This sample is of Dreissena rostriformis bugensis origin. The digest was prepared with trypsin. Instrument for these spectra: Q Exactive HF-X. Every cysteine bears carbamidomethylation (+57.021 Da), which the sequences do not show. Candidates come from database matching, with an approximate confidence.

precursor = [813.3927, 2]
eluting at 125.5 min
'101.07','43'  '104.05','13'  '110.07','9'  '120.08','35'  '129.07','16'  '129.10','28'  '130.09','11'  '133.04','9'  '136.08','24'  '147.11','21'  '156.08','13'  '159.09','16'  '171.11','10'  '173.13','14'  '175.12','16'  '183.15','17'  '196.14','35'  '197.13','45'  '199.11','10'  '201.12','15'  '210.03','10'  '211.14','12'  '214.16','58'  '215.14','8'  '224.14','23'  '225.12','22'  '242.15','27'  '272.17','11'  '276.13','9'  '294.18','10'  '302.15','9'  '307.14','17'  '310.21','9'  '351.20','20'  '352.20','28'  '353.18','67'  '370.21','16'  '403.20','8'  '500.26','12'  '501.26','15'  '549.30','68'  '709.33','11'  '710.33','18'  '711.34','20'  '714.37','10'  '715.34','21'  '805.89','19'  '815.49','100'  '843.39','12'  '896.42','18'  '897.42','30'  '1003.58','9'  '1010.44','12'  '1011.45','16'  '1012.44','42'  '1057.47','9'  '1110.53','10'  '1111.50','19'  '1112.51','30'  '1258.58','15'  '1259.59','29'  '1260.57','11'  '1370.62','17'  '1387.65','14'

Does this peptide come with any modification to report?
No modifications to list.

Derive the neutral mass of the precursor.
M = (m/z − 1.00728) × 2 = 1624.771 Da.

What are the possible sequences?
QIQFVDWCPTGFK
Est. probability: 99%

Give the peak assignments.
y5: 549.30
b3-NH3: 353.18
a2: 214.16
a1: 101.07
immonium F: 120.08
b3-H2O: 352.20
y1-H2O: 129.10
b2: 242.15
b2-H2O: 224.14
b2-NH3: 225.12
y1: 147.11
y3: 351.20
immonium W: 159.09
b3: 370.21
y8: 1010.44
y6: 709.33
y1-NH3: 130.09
y2: 294.18
immonium C(cam): 133.04
internal-PTGF: 403.20